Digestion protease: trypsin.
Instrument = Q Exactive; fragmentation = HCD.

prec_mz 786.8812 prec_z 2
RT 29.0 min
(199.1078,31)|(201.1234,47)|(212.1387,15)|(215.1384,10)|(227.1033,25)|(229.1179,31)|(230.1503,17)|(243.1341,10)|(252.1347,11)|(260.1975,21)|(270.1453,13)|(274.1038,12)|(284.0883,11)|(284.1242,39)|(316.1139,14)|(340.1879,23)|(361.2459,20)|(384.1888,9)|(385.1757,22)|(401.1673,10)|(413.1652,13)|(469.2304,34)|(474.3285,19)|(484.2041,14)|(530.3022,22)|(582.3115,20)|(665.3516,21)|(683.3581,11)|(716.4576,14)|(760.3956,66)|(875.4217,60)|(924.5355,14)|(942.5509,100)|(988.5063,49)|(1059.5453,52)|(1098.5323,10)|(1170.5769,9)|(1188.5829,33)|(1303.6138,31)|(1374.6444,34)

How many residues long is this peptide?
Length: 14 residues.

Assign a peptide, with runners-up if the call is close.
* TPADEALDTELNQR | 99%

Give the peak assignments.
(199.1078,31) b2|(201.1234,47) unassigned|(212.1387,15) unassigned|(215.1384,10) internal EL-CO|(227.1033,25) unassigned|(229.1179,31) unassigned|(230.1503,17) unassigned|(243.1341,10) internal EL|(252.1347,11) b3-H2O|(260.1975,21) unassigned|(270.1453,13) b3|(274.1038,12) unassigned|(284.0883,11) unassigned|(284.1242,39) internal PAD|(316.1139,14) internal ADE|(340.1879,23) unassigned|(361.2459,20) unassigned|(384.1888,9) unassigned|(385.1757,22) b4|(401.1673,10) unassigned|(413.1652,13) internal PADE|(469.2304,34) unassigned|(474.3285,19) unassigned|(484.2041,14) internal PADEA|(530.3022,22) y4|(582.3115,20) unassigned|(665.3516,21) unassigned|(683.3581,11) unassigned|(716.4576,14) unassigned|(760.3956,66) y6|(875.4217,60) y7|(924.5355,14) unassigned|(942.5509,100) unassigned|(988.5063,49) y8|(1059.5453,52) y9|(1098.5323,10) unassigned|(1170.5769,9) y10-H2O|(1188.5829,33) y10|(1303.6138,31) y11|(1374.6444,34) y12
Another precursor seems to contribute: VEGDTKPELELTLK [z=2] - b2 229.1179, y2 260.1975, y3 361.2459, b4 401.1673, y4 474.3285, y6 716.4576, y8 942.5509, b10 1098.5323